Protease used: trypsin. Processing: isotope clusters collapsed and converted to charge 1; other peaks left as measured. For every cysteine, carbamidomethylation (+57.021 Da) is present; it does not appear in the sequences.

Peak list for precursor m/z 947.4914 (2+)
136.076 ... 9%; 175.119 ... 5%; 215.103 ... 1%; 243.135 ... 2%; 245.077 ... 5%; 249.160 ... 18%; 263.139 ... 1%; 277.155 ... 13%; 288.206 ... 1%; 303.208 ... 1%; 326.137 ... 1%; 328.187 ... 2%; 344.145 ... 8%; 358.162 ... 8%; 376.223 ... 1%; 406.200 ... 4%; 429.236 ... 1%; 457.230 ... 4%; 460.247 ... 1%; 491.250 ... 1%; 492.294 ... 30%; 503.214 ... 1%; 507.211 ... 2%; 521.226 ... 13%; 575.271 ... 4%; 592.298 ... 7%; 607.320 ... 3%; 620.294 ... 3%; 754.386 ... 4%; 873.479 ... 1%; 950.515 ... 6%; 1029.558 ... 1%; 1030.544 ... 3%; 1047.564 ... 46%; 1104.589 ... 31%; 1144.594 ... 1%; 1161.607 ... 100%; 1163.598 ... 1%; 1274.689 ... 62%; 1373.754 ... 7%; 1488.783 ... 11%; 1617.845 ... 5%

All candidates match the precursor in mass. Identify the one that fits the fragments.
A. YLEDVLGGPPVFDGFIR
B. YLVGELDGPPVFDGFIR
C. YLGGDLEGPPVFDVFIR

A, sequence YLEDVLGGPPVFDGFIR.

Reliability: 99%
Annotation:
175.119: y1+
288.206: y2+
492.294: y4+
607.320: y5+
754.386: y6+
950.515: y8+
1047.564: y9+
1104.589: y10+
1161.607: y11+
1274.689: y12+
1373.754: y13+
1488.783: y14+
1617.845: y15+
277.155: b2+
406.200: b3+
521.226: b4+
620.294: b5+
1029.558: y9-H2O+
1030.544: y9-NH3+
1144.594: y11-NH3+
503.214: b4-H2O+
249.160: a2+
592.298: a5+
215.103: internal DV
243.135: internal LE
245.077: internal ED
326.137: internal EDV-H2O
328.187: internal DVL
344.145: internal EDV
358.162: internal LED
457.230: internal LEDV
136.076: immonium Y